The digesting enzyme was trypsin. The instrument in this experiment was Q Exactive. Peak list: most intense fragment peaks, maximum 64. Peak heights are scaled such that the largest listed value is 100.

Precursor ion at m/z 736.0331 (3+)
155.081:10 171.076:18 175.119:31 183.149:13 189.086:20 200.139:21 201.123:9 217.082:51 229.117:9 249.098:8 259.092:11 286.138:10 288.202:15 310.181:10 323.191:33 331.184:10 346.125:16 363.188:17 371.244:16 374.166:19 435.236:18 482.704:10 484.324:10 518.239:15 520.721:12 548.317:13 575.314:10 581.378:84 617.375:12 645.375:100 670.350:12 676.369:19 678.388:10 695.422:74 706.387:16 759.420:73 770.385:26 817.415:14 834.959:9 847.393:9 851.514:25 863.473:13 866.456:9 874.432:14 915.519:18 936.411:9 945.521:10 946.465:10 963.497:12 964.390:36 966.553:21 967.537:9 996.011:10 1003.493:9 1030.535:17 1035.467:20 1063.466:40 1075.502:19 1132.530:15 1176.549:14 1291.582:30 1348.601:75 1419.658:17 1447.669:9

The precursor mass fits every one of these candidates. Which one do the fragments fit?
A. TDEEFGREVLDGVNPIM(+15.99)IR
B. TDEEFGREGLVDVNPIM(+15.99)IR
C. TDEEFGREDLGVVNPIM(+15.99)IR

Choice A (TDEEFGREVLDGVNPIM(+15.99)IR). b and y ions with a match: 19 for A, 14 for B and 14 for C.

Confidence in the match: almost certain, 99%
Fragment matches:
* 645.38 = y5
* 581.38 = y5-CH4SO
* 1348.60 = b12
* 695.42 = y6-CH4SO
* 759.42 = y6
* 217.08 = b2
* 1063.47 = b9
* 964.39 = b8
* 323.19 = y5^2
* 175.12 = y1
* 1291.58 = b11
* 851.51 = y8-CH4SO
* 189.09 = a2
* 1035.47 = a9
* 435.24 = y3
* 915.52 = y8
* 1030.54 = y9
* 346.13 = b3
* 288.20 = y2
* 1176.55 = b10
* 548.32 = y4
* 259.09 = internal-EE
* 484.32 = y4-CH4SO
* 286.14 = internal-LDG
* 482.70 = b8^2
* 229.12 = internal-EV
* 936.41 = a8
* 201.12 = internal-EV-CO
* 866.46 = y15^2
* 1447.67 = b13